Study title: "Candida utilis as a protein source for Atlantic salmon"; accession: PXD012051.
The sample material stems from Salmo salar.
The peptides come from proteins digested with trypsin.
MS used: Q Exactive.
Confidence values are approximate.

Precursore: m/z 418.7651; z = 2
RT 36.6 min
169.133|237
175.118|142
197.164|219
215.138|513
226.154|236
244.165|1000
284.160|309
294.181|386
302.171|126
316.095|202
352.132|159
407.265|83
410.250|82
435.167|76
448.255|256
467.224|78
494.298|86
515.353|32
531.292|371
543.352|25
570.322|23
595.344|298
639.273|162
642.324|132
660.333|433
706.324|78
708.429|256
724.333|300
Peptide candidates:
1) KITSLFK (weak, 50%)
2) KLTSLFK (weak, 50%)
The sequence fits with Ile and with Leu.
Neutral mass: 835.516 Da
Interpreted peaks, taking the likeliest candidate:
m/z 294.181: y2
m/z 407.265: y3
m/z 410.250: precursor-NH3++
m/z 494.298: y4
m/z 515.353: a5
m/z 543.352: b5
m/z 595.344: y5
m/z 708.429: y6